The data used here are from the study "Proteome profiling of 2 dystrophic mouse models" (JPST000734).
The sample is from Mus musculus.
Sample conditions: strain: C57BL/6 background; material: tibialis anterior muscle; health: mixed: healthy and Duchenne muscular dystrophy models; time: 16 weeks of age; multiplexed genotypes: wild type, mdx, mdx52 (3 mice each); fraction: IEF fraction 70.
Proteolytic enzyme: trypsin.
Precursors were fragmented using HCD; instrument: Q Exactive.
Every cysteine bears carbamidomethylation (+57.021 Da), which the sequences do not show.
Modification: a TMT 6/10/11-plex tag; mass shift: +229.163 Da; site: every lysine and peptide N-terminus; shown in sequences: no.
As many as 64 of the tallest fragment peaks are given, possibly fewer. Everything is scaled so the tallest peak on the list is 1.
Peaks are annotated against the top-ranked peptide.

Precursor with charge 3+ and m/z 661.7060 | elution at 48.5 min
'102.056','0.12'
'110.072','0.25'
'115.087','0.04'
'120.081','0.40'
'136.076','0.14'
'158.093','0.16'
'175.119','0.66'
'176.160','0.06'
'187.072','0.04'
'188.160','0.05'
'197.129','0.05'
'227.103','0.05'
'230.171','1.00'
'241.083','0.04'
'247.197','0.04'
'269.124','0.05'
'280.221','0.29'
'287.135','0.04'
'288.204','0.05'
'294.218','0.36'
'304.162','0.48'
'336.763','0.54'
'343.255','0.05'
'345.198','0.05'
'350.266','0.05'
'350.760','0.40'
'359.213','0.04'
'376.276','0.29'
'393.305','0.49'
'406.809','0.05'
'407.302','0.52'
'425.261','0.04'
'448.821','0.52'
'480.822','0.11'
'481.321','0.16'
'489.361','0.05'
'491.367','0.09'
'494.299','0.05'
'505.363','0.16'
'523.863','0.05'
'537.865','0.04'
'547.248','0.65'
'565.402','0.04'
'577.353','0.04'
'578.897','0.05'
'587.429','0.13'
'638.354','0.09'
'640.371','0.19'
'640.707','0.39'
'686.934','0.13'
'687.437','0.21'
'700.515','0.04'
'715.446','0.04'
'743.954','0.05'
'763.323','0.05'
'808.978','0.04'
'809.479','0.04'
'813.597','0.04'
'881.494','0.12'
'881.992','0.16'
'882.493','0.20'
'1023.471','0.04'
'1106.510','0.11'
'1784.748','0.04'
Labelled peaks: [(175.119, "y1 +R"), (304.162, "y2 +E"), (547.248, "y5 +GGE"), (763.323, "y7 +TD"), (1023.471, "y9 +LF"), (587.429, "b1 +K"), (294.218, "b1²⁺"), (700.515, "b2 +I"), (350.760, "b2²⁺"), (813.597, "b3 +I"), (407.302, "b3²⁺"), (480.822, "b4²⁺ +M(+15.99)"), (158.093, "y1-NH3"), (287.135, "y2-NH3"), (1106.510, "y10-CH4SO"), (640.371, "p-CH4SO³⁺"), (102.056, "imm. E"), (120.081, "imm. F"), (230.171, "intact tag"), (640.707, "p-CH4SO³⁺ iso1")]
Match: KIIM(+15.99)LFTDGGEER
Estimated confidence: confident
Modifications: oxidation on M4 | Elemental formula: C82[13C]8H149N19[15N]2O26S | Precursor error: +2.5 ppm | Share of listed intensity explained: 53% | Cleavages seen: 8 of 12 | From protein: Voltage-dependent calcium channel subunit alpha-2/delta-1 (Cacna2d1, O08532) | Termini: one end was not made by the enzyme